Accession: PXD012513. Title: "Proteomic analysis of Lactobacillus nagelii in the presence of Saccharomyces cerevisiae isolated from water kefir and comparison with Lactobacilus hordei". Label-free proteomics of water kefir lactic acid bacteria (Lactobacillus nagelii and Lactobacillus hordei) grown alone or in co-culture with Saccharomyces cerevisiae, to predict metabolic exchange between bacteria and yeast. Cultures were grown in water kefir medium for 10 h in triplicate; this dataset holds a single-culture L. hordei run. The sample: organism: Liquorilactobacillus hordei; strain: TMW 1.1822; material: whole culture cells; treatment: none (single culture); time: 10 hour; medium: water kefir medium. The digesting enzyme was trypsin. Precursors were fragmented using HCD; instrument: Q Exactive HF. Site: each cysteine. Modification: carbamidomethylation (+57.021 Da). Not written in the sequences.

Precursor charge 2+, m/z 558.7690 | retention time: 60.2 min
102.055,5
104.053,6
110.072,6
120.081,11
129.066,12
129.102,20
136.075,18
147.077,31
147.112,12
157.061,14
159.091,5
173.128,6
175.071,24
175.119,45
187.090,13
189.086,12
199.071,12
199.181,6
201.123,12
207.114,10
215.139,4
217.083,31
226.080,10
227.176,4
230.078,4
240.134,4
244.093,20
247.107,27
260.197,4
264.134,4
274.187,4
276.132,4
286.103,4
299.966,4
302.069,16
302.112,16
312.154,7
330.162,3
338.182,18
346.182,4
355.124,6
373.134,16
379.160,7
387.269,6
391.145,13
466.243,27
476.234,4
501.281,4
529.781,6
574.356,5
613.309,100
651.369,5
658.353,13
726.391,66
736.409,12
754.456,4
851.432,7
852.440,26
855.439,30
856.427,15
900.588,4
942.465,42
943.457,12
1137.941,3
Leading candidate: SSSEIFQYR, 99%
Modifications: none
Molecular formula: C49H73N13O17
Theoretical neutral mass: 1115.5247 Da
From protein: Aspartate aminotransferase (BSQ49_03510, A0A3S6QNY5)
Residues: 57-65
Taxon: Liquorilactobacillus hordei
Precursor neutral mass: 1115.523 Da
Order not fixed by the main ion series: none
Matched peaks:
y4 613.309
y5 726.391
y1 175.119
y7 942.465
internal-SE 217.083
a2 147.077
y6 855.439
y3 466.243
b2 175.071
b3-H2O 244.093
immonium Y 136.075
y2 338.182
b4-H2O 373.134
b2-H2O 157.061
b4 391.145
internal-SE-CO 189.086
internal-SE-H2O 199.071
immonium F 120.081
immonium E 102.055
internal-FQ 276.132